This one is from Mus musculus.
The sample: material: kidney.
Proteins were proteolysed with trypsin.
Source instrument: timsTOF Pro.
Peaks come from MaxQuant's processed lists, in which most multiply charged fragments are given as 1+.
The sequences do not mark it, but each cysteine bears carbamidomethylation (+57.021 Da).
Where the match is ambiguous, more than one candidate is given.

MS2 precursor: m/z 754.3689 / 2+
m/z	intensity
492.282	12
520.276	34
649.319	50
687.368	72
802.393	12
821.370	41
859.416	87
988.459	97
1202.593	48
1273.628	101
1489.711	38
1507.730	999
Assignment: YAAK[+86.0368]EGDPDQLSK
Certainty: 90%
Mods: hydroxyisobutyrylation on K4; Chemical formula: C65H102N16O25; Theoretical neutral mass: 1506.7202 Da; Intensity explained: 98%; Protein match: Protein S100-G (S100g, P97816); Protein's organism: Mus musculus; Residues whose order the peaks leave open: Y1-A2, P8-K13
Peak annotations: 1507.730 (precursor), 1273.628 (y11), 988.459 (y9), 859.416 (y8), 687.368 (y6), 649.319 (b5), 1202.593 (y10), 821.370 (b7), 520.276 (b4), 802.393 (y7), 492.282 (a4)